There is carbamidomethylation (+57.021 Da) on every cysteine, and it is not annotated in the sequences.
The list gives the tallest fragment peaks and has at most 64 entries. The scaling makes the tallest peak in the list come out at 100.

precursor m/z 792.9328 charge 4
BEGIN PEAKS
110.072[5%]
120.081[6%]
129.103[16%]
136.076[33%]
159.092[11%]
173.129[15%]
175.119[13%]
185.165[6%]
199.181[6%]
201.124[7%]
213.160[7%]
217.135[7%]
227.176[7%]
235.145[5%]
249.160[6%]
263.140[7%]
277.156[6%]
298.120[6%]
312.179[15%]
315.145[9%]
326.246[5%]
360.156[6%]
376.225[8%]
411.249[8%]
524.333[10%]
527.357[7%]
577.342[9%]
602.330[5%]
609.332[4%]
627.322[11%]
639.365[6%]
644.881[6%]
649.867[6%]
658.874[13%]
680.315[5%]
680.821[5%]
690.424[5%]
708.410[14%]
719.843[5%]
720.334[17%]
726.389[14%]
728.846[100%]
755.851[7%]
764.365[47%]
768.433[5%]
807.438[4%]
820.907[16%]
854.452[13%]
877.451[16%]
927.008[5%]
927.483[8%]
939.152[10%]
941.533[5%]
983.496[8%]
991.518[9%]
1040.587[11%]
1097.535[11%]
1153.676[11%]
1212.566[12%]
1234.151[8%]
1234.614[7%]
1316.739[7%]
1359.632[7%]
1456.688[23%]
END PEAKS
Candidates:
1) WQQALKSVVLYVILAPFDNEQSDLVHR	90%
Mods: none
Chemical formula: C146H226N38O41
Precursor mass error: +8.0 ppm
Share of listed intensity explained: 82%
Bond coverage: 21 of 26
Protein's organism: Homo sapiens
Interpreted peaks: 175.12 y_1; 312.18 y_2; 411.25 y_3; 524.33 y_4; 639.37 y_5; 726.39 y_6; 854.45 y_7; 983.50 y_8; 1097.54 y_9; 1212.57 y_10; 1359.63 y_11; 680.32 y_11++; 1456.69 y_12; 728.85 y_12++; 764.37 y_13++; 820.91 y_14++; 877.45 y_15++; 315.15 b_2; 627.32 b_5; 941.53 b_8; 1040.59 b_9; 1153.68 b_10; 577.34 b_10++; 1316.74 b_11; 658.87 b_11++; 708.41 b_12++; 719.84 y_12-H2O++; 720.33 y_12-NH3++; 755.85 y_13-NH3++; 298.12 b_2-NH3; 649.87 b_11-H2O++; 185.17 internal VL-CO; 199.18 internal IL-CO; 213.16 internal VL; 227.18 internal IL; 235.15 internal YV-CO; 249.16 internal LY-CO; 263.14 internal YV; 277.16 internal LY; 326.25 internal VIL; 360.16 internal PFD; 376.23 internal VLY; 110.07 imm(H); 120.08 imm(F); 136.08 imm(Y); 159.09 imm(W); 680.82 y_11++ isotope

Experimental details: The analysed material came from Homo sapiens. Proteins were subjected to digestion with trypsin. The fragments were produced by HCD.